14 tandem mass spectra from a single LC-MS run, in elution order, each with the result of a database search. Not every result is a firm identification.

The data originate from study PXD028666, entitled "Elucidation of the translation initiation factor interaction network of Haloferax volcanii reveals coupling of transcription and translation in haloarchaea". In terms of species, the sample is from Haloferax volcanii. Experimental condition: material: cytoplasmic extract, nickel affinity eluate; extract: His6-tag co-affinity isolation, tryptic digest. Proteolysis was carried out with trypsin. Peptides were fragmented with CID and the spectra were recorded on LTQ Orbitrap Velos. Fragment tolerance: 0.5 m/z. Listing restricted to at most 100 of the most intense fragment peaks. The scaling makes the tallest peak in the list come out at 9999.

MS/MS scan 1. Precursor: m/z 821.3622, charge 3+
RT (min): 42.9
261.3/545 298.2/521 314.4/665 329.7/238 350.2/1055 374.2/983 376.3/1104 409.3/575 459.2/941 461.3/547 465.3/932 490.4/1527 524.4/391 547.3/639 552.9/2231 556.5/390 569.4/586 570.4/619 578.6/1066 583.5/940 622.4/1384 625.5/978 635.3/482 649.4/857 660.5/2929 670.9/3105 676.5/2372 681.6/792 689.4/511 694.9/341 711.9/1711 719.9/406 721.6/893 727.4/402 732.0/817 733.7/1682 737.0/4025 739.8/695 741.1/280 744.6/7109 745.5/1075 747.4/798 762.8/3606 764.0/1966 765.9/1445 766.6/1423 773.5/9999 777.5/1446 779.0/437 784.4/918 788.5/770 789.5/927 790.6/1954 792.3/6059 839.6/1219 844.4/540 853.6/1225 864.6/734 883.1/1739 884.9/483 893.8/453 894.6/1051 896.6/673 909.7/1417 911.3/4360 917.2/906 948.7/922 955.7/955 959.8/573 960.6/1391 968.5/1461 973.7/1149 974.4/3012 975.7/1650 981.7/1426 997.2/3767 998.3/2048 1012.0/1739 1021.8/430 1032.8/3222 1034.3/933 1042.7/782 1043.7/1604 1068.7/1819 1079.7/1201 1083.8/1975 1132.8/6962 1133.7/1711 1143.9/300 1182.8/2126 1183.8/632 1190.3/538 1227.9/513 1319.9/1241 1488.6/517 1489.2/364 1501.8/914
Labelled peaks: 376.3: y4, 635.3: y7 +TSA, 660.5: y13²⁺, 744.6: y15²⁺ +PA, 911.3: y18²⁺ +GYL, 968.5: y19²⁺ +D, 997.2: y20²⁺ +G, 1032.8: y21²⁺ +A, 732.0: y22³⁺ +E, 1132.8: y23²⁺ +A, 747.4: y8-NH3, 844.4: b9-H2O
Candidate sequences:
1. PTAEAGDGYLPAHDSSEETSAGSGR	high
Monoisotopic mass: 2461.0630 Da; Mass error: +0.7 ppm; Backbone bonds with an ion: 10 of 24; Specificity: one end was not made by the enzyme

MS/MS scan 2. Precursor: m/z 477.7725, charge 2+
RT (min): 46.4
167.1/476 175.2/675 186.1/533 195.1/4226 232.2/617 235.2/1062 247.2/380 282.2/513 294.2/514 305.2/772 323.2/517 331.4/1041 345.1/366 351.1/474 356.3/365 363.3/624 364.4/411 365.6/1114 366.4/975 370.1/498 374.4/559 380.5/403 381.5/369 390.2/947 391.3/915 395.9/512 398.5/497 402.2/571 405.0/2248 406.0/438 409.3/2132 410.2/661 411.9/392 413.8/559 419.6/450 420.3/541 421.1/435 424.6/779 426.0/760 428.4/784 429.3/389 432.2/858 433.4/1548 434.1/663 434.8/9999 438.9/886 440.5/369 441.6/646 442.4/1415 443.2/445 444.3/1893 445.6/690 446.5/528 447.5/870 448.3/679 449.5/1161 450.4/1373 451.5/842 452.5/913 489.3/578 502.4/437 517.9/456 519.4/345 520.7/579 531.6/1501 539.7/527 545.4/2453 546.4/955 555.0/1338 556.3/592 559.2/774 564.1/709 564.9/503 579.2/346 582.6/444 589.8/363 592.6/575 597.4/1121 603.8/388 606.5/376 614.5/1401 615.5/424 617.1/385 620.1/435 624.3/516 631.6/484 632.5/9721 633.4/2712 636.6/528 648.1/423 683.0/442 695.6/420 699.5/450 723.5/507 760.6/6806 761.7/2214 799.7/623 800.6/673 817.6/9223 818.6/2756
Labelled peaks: 175.2: y1 +R, 232.2: y2 +G, 331.4: y3 +V, 444.3: y4 +L, 545.4: y5 +T, 632.5: y6 +S, 760.6: y7 +K, 817.6: y8 +G, 409.3: y8²⁺, 195.1: b2 +HG, 323.2: b3 +K, 624.3: b6 +STL, 723.5: b7 +V, 614.5: y6-H2O, 305.2: b3-H2O, 167.1: a2, 546.4: y5 13C, 615.5: y6-H2O 13C, 633.4: y6 13C, 761.7: y7 13C, 818.6: y8 13C
Candidate sequences:
1. HGKSTLVGR	fairly high
Monoisotopic mass: 953.5407 Da; Mass error: -10.7 ppm; Backbone bonds with an ion: 8 of 8; Specificity: one end was not made by the enzyme

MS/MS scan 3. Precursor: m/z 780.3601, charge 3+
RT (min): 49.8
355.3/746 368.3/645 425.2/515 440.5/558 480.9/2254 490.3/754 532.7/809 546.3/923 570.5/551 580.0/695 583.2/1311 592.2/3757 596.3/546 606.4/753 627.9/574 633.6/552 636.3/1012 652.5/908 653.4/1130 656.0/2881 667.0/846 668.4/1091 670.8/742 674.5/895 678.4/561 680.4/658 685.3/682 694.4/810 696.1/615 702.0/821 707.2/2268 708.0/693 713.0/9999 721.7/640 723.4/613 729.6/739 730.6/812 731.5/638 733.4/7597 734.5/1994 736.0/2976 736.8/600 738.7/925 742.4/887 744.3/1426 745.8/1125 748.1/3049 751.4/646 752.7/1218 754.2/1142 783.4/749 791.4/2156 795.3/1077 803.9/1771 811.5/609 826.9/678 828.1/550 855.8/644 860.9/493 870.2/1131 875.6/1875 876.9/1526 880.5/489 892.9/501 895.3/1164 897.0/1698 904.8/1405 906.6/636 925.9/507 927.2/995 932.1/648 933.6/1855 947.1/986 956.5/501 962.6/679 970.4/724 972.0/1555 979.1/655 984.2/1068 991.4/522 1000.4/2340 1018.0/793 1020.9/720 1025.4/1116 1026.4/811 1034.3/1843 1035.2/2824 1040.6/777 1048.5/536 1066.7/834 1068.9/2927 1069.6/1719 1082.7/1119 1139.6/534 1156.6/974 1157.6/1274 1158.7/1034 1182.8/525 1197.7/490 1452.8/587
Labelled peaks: 636.3: y5, 733.4: y6 +P, 592.2: y10²⁺, 811.5: y13²⁺ +FYE, 875.6: y14²⁺ +K, 1040.6: y17²⁺ +NN[+0.9840]T, 1068.9: y18²⁺ +G, 713.0: y18³⁺, 1157.6: b10, 678.4: b12²⁺ +TP, 803.9: b14²⁺ +NH, 734.5: y6 13C, 1158.7: b10 13C
Candidate sequences:
1. TTGNN[+0.9840]TKFYETPNHPFQGER	low
2. TTGN[+0.9840]NTKFYETPNHPFQGER	low
The doubt is over which residue is modified.

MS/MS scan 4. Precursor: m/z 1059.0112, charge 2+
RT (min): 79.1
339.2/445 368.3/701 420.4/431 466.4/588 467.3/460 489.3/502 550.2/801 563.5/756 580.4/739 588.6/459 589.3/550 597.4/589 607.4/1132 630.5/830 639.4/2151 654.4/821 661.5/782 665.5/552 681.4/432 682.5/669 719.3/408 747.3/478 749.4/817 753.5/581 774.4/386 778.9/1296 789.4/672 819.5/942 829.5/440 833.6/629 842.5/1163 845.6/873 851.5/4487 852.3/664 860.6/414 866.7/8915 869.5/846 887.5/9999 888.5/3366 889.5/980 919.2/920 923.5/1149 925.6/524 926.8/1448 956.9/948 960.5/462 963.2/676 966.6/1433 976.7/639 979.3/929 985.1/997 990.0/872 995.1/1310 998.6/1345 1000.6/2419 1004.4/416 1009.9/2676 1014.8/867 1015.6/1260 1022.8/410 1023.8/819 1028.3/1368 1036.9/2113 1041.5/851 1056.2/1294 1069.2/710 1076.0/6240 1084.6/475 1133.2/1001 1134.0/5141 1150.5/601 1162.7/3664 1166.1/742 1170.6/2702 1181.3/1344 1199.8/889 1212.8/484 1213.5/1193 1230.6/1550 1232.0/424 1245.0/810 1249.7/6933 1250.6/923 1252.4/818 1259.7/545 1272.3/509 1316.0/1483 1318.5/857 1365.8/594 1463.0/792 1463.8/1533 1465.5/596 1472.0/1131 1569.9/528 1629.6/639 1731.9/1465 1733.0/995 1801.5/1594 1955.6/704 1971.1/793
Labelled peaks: 489.3: y5, 887.5: y9, 1015.6: y10 +Q, 1162.7: y11 +F, 1249.7: y12 +S, 789.4: y15²⁺ +DNV, 1731.9: y17 +PG, 866.7: y17²⁺, 923.5: y18²⁺ +N, 1230.6: b12, 1971.1: b20, 869.5: y9-H2O, 998.6: y10-NH3, 368.3: b4-H2O, 466.4: b5-NH3, 851.5: b9-NH3, 1084.6: b11-H2O, 888.5: y9 13C, 1250.6: y12 13C, 1733.0: y17 13C
Candidate sequences:
1. GTLNPGDNVSFQPSDVGGEVK	high
Monoisotopic mass: 2116.0073 Da; Mass error: +0.3 ppm; Backbone bonds with an ion: 9 of 20; Specificity: one end was not made by the enzyme

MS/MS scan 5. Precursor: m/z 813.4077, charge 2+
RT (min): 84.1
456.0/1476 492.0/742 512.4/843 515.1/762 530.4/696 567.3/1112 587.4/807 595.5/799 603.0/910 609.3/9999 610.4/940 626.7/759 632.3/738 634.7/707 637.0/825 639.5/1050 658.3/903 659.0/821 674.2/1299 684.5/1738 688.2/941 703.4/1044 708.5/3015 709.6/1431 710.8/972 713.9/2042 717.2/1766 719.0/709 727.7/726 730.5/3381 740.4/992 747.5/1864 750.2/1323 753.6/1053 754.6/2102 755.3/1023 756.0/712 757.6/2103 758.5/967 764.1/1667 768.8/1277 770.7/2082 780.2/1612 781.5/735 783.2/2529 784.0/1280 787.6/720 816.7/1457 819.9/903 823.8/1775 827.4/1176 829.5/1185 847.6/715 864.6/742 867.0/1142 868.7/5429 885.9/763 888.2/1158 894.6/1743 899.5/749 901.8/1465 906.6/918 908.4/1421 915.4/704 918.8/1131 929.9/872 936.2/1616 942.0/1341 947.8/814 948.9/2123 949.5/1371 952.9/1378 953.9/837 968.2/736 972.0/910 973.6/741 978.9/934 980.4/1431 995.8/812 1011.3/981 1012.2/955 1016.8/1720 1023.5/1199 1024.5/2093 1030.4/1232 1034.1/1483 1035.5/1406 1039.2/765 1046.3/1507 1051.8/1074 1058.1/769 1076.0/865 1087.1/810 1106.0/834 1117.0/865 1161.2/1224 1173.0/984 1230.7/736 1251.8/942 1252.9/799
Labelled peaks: 512.4: y4, 609.3: y5 +P, 708.5: y6 +V, 908.4: y8 +SI, 1023.5: y9 +D, 1251.8: y11 +LD, 899.5: b8-H2O, 610.4: y5 13C, 709.6: y6 13C, 1252.9: y11 13C
Candidate sequences:
1. MELLDDSIVPEHAR picked at isotope +1	low

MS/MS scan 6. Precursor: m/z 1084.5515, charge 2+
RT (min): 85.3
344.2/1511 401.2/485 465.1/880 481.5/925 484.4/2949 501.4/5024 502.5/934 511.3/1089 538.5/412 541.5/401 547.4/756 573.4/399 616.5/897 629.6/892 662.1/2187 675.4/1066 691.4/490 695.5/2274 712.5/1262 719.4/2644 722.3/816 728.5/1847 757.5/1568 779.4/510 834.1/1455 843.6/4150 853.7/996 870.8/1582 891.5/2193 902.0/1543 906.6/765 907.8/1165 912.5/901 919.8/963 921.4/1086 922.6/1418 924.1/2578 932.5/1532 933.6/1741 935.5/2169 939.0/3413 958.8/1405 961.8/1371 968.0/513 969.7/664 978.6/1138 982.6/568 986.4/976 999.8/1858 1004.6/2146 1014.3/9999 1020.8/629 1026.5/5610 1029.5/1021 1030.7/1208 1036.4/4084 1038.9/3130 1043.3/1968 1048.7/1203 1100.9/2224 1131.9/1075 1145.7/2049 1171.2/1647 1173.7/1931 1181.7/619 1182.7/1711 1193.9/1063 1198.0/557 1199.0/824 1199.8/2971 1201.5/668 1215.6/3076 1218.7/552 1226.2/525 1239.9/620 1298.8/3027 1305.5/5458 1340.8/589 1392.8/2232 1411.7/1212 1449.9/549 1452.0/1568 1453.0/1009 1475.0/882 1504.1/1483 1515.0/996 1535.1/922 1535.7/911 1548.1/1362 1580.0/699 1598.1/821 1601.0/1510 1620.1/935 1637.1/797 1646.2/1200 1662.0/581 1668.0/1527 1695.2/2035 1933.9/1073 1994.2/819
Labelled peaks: 501.4: y4, 728.5: y7 +GVA, 843.6: y8 +D, 1199.8: y12, 1298.8: y13 +V, 757.5: b8, 969.7: b10 +LV, 1668.0: b18, 1994.2: b21 +PQT, 484.4: y4-NH3, 1181.7: y12-H2O, 1182.7: y12-NH3, 1580.0: b17-NH3, 502.5: y4 13C
Candidate sequences:
1. ASQADNAVLVVAADDGVAPQTR	high
Monoisotopic mass: 2167.0869 Da; Mass error: +0.7 ppm; Backbone bonds with an ion: 7 of 21; Specificity: one end was not made by the enzyme

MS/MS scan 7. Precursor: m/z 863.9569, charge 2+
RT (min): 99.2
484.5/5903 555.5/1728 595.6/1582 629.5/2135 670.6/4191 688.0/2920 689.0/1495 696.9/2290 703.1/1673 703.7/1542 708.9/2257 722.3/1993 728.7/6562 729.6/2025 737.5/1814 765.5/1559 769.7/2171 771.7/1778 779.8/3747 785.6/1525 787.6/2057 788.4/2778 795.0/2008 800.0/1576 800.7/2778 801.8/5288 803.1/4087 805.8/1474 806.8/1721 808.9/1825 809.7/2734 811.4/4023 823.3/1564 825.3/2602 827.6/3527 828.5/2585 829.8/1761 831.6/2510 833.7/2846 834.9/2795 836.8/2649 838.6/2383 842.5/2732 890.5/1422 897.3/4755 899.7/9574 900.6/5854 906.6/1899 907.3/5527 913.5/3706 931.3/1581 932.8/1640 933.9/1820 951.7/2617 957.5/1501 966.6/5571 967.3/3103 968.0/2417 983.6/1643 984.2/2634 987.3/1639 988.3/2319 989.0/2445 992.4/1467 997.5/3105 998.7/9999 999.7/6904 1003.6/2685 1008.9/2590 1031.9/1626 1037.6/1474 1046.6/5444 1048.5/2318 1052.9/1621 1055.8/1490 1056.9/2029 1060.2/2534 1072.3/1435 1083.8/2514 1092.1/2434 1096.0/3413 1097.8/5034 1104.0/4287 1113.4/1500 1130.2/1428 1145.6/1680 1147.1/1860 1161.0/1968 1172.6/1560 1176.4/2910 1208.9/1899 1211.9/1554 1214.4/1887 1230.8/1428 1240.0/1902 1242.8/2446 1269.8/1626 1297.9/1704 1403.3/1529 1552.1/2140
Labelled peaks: 484.5: y4, 670.6: y6 +GE, 785.6: y7 +D, 899.7: y8 +N, 998.7: y9 +V, 1097.8: y10 +V, 629.5: b6, 728.7: b7 +V, 827.6: b8 +V, 1242.8: b12, 809.7: b8-H2O, 729.6: b7 13C, 900.6: y8 13C, 999.7: y9 13C
Candidate sequences:
1. ADLDTLVVNDGEPIVR picked at isotope +1	high
Monoisotopic mass: 1724.8945 Da; Backbone bonds with an ion: 6 of 15

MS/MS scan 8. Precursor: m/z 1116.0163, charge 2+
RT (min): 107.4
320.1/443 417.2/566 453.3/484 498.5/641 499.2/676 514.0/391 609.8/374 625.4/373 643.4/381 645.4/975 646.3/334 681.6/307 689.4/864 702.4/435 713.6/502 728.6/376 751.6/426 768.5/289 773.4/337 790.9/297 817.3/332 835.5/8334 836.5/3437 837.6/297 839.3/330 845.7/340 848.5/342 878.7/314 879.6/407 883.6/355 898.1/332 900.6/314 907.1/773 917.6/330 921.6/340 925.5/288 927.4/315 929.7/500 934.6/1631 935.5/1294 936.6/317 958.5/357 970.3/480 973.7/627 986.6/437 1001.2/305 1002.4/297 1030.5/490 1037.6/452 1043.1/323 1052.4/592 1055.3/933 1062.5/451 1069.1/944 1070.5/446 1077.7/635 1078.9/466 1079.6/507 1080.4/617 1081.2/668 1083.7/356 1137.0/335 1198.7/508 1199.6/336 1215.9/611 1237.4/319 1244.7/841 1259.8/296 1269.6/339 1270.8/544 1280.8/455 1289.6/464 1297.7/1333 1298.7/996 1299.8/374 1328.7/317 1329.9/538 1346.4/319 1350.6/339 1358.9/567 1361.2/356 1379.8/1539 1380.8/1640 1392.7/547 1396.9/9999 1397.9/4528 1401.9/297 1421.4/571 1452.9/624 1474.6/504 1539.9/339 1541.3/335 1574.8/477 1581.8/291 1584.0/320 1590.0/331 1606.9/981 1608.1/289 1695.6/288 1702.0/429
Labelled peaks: 625.4: y6, 835.5: y8 +PI, 934.6: y9 +V, 1198.7: y11 +TY, 645.4: b5, 1297.7: b11, 1396.9: b12 +V, 1606.9: b14 +PI, 1079.6: y10-H2O, 1280.8: b11-NH3, 1379.8: b12-NH3, 646.3: b5 13C, 836.5: y8 13C, 1199.6: y11 13C, 1298.7: b11 13C, 1380.8: b12-NH3 13C, 1397.9: b12 13C, 1608.1: b14 13C
Candidate sequences:
1. QVRFNSDDATYVPISAFEGD	fairly high
Monoisotopic mass: 2230.0178 Da; Mass error: +0.1 ppm; Backbone bonds with an ion: 5 of 19; Specificity: one end was not made by the enzyme

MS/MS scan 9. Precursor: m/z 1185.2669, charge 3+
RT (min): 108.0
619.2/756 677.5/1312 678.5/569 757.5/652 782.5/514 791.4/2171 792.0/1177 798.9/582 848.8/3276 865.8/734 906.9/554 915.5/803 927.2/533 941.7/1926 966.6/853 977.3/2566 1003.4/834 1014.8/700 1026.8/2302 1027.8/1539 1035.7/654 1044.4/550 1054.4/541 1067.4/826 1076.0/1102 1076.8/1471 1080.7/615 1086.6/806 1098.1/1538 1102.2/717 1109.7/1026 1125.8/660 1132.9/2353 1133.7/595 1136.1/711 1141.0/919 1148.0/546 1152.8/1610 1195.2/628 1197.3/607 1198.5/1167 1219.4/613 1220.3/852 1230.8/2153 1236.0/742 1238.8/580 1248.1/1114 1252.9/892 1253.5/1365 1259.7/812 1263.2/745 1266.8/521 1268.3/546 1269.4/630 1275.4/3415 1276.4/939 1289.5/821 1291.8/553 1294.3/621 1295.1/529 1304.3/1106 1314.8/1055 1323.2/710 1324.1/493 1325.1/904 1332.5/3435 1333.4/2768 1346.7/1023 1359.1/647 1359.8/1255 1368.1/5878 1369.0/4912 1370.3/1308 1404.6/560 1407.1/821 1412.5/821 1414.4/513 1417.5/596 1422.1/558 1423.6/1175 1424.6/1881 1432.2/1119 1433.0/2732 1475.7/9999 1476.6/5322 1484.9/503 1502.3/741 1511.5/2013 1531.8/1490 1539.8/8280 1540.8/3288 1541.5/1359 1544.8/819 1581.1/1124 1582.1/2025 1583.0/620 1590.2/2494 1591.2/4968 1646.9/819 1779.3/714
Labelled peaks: 848.8: y15²⁺, 1076.8: y20²⁺, 1275.4: y24²⁺, 1332.5: y25²⁺ +D, 1368.1: y26²⁺ +A, 1432.2: y27²⁺ +Q, 1511.5: y29²⁺ +AS, 1539.8: y30²⁺ +G, 1646.9: y32²⁺ +IT, 1289.5: b13, 1407.1: b28²⁺, 791.4: a8 or y14²⁺, 1026.8: y19²⁺ or y30³⁺
Candidate sequences:
1. NM[+15.9949]ITGASQADNAVLVVAADDGVAPQ[+0.9840]TREHVFLAR	medium

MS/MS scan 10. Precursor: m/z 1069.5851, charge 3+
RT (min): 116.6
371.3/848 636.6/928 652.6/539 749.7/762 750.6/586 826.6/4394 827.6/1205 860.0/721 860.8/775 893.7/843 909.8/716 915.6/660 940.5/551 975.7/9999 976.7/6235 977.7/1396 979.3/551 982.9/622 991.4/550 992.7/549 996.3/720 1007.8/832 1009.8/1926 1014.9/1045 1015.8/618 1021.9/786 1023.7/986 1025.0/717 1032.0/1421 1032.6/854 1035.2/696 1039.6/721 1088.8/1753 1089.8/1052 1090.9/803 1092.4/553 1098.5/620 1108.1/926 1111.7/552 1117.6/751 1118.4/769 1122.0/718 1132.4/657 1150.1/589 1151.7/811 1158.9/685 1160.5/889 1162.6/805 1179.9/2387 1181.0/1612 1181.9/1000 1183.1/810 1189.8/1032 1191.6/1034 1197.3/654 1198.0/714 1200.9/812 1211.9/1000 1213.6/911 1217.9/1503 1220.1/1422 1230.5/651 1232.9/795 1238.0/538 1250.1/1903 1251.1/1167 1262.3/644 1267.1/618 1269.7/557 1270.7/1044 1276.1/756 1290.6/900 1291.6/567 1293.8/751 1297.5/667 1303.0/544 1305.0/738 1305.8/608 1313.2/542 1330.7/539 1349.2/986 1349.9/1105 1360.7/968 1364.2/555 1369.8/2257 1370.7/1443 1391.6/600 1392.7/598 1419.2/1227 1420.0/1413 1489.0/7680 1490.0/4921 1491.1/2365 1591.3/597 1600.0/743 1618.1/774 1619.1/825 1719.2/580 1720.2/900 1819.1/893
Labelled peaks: 636.6: y6, 749.7: y7 +L, 975.7: y9 +PE, 1088.8: y10 +I, 1217.9: y11 +E, 1305.0: y12 +S, 1489.0: y14 +PS, 1618.1: y15 +E, 909.8: y17²⁺ +SI, 1014.9: y19²⁺ +PL, 1191.6: y22²⁺ +PQK, 1419.2: y26²⁺, 1007.8: y28³⁺ +AI, 371.3: b4, 826.6: b8, 1179.9: b11 +PQK, 1719.2: b16, 1200.9: y11-NH3, 1600.0: y15-H2O, 652.6: b7-H2O, 827.6: b8 13C, 976.7: y9 13C, 1089.8: y10 13C, 1181.0: b11 13C, 1305.8: y12 13C, 1490.0: y14 13C, 1619.1: y15 13C
Candidate sequences:
1. DAAIVTVRPQKPLSIEPSSEIPELGSFAVR	fairly high
Monoisotopic mass: 3205.7347 Da; Mass error: -0.4 ppm; Backbone bonds with an ion: 13 of 29; Specificity: one end was not made by the enzyme

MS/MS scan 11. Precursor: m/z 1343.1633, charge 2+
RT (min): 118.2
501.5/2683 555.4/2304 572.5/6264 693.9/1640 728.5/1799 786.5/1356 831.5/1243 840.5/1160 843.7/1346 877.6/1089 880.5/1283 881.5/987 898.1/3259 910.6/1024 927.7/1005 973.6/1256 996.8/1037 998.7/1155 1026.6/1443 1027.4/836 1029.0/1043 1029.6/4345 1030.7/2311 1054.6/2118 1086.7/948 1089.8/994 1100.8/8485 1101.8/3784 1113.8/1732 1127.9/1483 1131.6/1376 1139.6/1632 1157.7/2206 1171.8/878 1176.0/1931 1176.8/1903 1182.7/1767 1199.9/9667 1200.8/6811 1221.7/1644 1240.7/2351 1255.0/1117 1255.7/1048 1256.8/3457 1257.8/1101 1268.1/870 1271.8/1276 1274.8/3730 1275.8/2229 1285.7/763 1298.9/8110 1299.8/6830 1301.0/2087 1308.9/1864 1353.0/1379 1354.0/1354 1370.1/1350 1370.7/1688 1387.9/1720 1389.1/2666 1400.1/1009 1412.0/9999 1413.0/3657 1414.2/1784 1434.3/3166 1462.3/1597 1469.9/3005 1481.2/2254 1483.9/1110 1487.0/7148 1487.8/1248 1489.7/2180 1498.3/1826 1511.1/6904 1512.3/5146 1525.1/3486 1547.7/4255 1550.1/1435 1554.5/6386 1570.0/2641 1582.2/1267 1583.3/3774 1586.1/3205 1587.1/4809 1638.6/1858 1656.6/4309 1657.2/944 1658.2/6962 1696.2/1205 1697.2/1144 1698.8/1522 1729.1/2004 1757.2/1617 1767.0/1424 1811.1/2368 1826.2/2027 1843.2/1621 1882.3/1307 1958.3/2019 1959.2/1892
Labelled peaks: 501.5: y4, 572.5: y5 +A, 728.5: y7 +GV, 843.7: y8 +D, 1029.6: y10 +AD, 1100.8: y11 +A, 1199.9: y12 +V, 1298.9: y13 +V, 1412.0: y14 +L, 1511.1: y15 +V, 1582.2: y16 +A, 1696.2: y17 +N, 1811.1: y18 +D, 1882.3: y19 +A, 1285.7: y26²⁺, 1274.8: b13, 1387.9: b14 +L, 1487.0: b15 +V, 1586.1: b16 +V, 1843.2: b19 +AAD, 786.5: b8-H2O, 973.6: b10-NH3, 1086.7: b11-H2O, 1157.7: b12-H2O, 1256.8: b13-H2O, 1469.9: b15-NH3, 1030.7: y10 13C, 1101.8: y11 13C, 1200.8: y12 13C, 1275.8: b13 13C, 1299.8: y13 13C, 1413.0: y14 13C, 1487.8: b15 13C, 1512.3: y15 13C, 1697.2: y17 13C
Candidate sequences:
1. N[+0.9840]MITGASQADNAVLVVAADDGVAPQTR	medium
2. NMITGASQ[+0.9840]ADNAVLVVAADDGVAPQTR	very low
The doubt is over which residue is modified.

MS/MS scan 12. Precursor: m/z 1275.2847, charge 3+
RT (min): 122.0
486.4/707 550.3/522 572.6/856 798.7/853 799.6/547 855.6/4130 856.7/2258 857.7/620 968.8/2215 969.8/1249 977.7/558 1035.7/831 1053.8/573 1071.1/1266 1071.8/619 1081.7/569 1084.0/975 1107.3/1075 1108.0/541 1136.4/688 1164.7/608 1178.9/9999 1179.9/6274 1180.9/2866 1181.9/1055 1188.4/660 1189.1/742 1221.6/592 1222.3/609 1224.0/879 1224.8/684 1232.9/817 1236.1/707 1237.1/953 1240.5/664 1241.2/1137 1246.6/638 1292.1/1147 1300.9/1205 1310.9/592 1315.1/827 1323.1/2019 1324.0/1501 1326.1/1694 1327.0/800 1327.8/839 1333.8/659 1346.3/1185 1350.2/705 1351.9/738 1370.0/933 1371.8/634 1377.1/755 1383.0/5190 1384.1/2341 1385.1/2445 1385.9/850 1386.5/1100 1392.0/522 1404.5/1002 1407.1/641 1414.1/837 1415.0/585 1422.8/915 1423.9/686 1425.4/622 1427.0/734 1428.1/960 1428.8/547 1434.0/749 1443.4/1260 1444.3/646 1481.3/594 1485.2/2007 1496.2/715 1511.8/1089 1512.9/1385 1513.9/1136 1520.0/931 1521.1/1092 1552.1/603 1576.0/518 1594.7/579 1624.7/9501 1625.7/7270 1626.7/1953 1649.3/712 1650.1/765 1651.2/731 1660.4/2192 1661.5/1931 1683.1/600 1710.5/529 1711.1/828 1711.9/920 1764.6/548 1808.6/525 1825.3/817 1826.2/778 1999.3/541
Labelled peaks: 572.6: y6, 798.7: y8 +PE, 855.6: y9 +G, 968.8: y10 +I, 1081.7: y11 +I, 1178.9: y12 +P, 1326.1: y13 +F, 1383.0: y14 +G, 1520.0: y15 +H, 1136.4: y22²⁺, 1300.9: y25²⁺ +Q[+0.9840]AE, 1443.4: y28²⁺ +DAV, 1511.8: y29²⁺ +H, 1624.7: y31²⁺ +PE, 1660.4: y32²⁺ +A, 1711.1: y33²⁺ +T, 1053.8: b10, 1323.1: b25²⁺, 1371.8: b26²⁺ +P, 1825.3: b36²⁺, 486.4: b5-H2O, 799.6: y8 13C, 856.7: y9 13C, 969.8: y10 13C, 1179.9: y12 13C, 1327.0: y13 13C, 1384.1: y14 13C, 1521.1: y15 13C
Candidate sequences:
1. FLAATAPEHDAVQ[+0.9840]AEMAAYADEHGFPIIGPEAGGVLR picked at isotope +1	fairly high
Monoisotopic mass: 3821.8359 Da; Backbone bonds with an ion: 18 of 36

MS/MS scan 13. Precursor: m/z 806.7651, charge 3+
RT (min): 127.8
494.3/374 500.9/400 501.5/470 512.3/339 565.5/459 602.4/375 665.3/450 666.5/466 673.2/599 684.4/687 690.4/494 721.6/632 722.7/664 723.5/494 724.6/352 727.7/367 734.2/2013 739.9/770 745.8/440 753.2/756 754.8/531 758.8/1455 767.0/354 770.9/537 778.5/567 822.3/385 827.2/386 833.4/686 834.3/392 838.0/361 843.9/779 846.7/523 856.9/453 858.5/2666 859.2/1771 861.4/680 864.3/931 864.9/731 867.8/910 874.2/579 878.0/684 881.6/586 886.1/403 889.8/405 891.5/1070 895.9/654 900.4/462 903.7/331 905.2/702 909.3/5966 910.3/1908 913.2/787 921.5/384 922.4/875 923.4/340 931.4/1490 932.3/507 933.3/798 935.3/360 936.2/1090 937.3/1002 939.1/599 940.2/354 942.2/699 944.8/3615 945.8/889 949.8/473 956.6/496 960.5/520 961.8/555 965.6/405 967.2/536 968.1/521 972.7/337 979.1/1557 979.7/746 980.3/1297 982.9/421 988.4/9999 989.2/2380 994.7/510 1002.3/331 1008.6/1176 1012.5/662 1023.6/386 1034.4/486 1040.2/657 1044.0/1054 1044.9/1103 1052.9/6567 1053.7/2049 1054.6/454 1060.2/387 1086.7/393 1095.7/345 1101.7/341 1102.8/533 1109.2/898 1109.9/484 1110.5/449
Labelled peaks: 758.8: y14²⁺, 858.5: y16²⁺ +EA, 909.3: y17²⁺ +T, 944.8: y18²⁺ +A, 988.4: y19²⁺ +S, 1052.9: y20²⁺ +E, 1109.2: y21²⁺ +I, 1008.6: b19²⁺, 979.1: y19-H2O²⁺
Candidate sequences:
1. EAIESATEAATMIVRIDDVIAAK picked at isotope +1	fairly high
Monoisotopic mass: 2416.2519 Da; Backbone bonds with an ion: 8 of 22

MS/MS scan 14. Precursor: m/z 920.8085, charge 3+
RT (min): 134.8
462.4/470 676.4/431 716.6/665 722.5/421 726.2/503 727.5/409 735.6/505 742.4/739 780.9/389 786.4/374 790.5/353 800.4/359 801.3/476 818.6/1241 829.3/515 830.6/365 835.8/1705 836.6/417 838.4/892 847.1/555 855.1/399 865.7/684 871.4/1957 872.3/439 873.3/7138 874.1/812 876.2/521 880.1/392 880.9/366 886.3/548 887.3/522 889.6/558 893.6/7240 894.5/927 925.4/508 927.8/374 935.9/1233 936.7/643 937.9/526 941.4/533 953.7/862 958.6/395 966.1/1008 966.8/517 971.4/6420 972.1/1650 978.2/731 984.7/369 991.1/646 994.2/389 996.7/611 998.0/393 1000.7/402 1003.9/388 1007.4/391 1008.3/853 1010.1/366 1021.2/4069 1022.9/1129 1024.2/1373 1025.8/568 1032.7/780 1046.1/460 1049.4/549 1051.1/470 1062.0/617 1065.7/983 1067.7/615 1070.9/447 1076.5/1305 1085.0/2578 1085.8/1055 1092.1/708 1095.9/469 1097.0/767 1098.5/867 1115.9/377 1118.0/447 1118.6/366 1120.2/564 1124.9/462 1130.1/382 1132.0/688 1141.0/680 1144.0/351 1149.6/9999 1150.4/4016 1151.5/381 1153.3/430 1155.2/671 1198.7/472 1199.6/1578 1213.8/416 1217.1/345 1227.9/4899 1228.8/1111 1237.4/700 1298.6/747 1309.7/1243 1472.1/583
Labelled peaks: 716.6: y6, 835.8: y15²⁺, 935.9: y17²⁺ +EA, 971.4: y18²⁺ +A, 1085.0: y20²⁺ +QV, 1149.6: y21²⁺ +E, 1198.7: y22²⁺ +V, 818.6: b8 or y23³⁺, 871.4: b9-H2O or y16²⁺
Candidate sequences:
1. AAYGVEQVAEAAEFGAVEHLLLLDSR picked at isotope +2	fairly high
Monoisotopic mass: 2757.3974 Da; Backbone bonds with an ion: 7 of 25